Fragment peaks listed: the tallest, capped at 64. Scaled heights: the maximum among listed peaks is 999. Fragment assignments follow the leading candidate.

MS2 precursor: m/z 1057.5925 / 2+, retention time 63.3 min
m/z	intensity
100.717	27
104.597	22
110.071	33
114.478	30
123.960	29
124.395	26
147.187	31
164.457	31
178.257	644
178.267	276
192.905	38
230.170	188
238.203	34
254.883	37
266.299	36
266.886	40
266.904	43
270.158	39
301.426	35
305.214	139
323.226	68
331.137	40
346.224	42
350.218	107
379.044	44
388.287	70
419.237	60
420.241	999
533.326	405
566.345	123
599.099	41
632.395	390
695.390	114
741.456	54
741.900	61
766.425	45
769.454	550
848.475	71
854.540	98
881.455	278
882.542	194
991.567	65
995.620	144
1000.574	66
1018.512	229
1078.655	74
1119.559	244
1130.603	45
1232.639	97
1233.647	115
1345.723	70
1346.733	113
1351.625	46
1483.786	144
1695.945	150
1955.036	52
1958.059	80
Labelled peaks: 420.241: b1+ | 769.454: b4+ | 533.326: b2+ | 632.395: b3+ | 881.455: y5+ | 1119.559: y7+ | 1018.512: y6+ | 882.542: b5+ | 995.620: b6+ | 305.214: cleaved tag | 566.345: y2+ | 1233.647: y8+ M+1 | 695.390: y3+ | 1346.733: y9+ M+1 | 350.218: LVH internal | 854.540: a5+ | 1232.639: y8+ | 1078.655: b7-H2O+ | 1345.723: y9+ | 741.900: y10++ | 741.456: a4+ | 110.071: imm. H
First choice: [TMTpro]-N[Deamidated]LVHIITHGEEK[TMTpro]D
ID confidence: confident
Mods: a TMTpro tag on the N-terminus, deamidation on N1 and a TMTpro tag on K12
Formula: C81[13C]14H154N20[15N]4O29
Calculated monoisotopic mass: 2113.1665 Da
Precursor error: +1.9 ppm
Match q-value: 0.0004
Organism: Mus musculus
Precursor neutral mass: 2113.170 Da
Stretches of unproven order: G9-E10, K12-D13

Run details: The material is from Mus musculus. The sample: material: heart. The protein sample was treated with trypsin for digestion. Instrument used: Orbitrap Fusion Lumos. Fragmentation used: HCD.